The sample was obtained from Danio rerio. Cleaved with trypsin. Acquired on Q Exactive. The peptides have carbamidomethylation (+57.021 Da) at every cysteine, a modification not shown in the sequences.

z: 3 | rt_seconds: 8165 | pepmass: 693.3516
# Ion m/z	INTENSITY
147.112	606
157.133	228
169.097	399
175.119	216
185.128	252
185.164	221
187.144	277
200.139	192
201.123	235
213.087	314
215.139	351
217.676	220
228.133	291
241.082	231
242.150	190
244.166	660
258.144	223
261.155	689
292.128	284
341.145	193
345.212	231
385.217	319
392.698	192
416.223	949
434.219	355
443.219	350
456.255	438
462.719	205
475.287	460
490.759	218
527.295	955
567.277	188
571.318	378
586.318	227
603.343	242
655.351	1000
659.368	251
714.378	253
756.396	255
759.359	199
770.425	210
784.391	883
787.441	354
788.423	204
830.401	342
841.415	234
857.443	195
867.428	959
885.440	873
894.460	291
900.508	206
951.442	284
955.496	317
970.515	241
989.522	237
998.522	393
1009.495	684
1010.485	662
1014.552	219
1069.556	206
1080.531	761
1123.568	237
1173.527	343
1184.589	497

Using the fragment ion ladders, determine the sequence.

Neutral mass 2077.033 Da (precursor m/z 693.3516, 3+).

The y ions, taken from the C-terminus, build up from water plus a proton (19.018):
y1 147.112: +128.094 = K
y2 261.155: +114.043 = N
y4 475.287: +214.132 = a gap that fits L/I + T (order open)
y5 603.343: +128.056 = Q
y7 894.460: +291.117 = a gap that fits Q + Y (order open)
y8 1009.495: +115.035 = D
y9 1080.531: +71.036 = A
From the last y ion up to MH+: 997.51 = a gap of unknown composition

Start at 1.007 (a proton) and follow the b series from the N-terminus:
b 385.217: +384.210 = a gap of unknown composition
b 456.255: +71.038 = A
b 527.295: +71.040 = A
b 655.351: +128.056 = Q
b 784.391: +129.040 = E
b 885.440: +101.049 = T
b 998.522: +113.082 = L/I
b 1069.556: +71.034 = A
b 1184.589: +115.033 = D

What the steps support is (384.210 Da)AAQETLAD(291.117 Da)Q(214.132 Da)NK; they leave the rest open. Read L as L or I.

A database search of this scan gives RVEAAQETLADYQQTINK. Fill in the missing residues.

The gap of 384.210 is RVE, calculated 384.212.
The gap of 291.117 is YQ, calculated 291.122.
The gap of 214.132 is TI, calculated 214.132.
The peptide's calculated mass is 2077.044 Da.

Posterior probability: 90%
Fragment ions: 147.112 y1; 261.155 y2; 475.287 y4; 603.343 y5; 894.460 y7; 1009.495 y8; 1080.531 y9; 385.217 b3; 456.255 b4; 527.295 b5; 655.351 b6; 784.391 b7; 392.698 b7^2+; 885.440 b8; 443.219 b8^2+; 998.522 b9; 1069.556 b10; 1184.589 b11; 586.318 y5-NH3; 714.378 y6-NH3; 867.428 b8-H2O; 434.219 b8-H2O^2+; 490.759 b9-H2O^2+; 756.396 a7; 857.443 a8; 157.133 int(LA-CO); 185.128 int(LA); 187.144 int(TL-CO); 200.139 int(IN-CO); 215.139 int(TL); 228.133 int(IN); 292.128 int(YQ)
Probably co-isolated: APPPKEDESLNIQNSLTPK, 3+, precursor 693.37. Ions: 169.097 b2; 244.166 y2; 345.212 y3; 659.368 y6; 900.508 y8; 951.442 b9; 1014.552 y9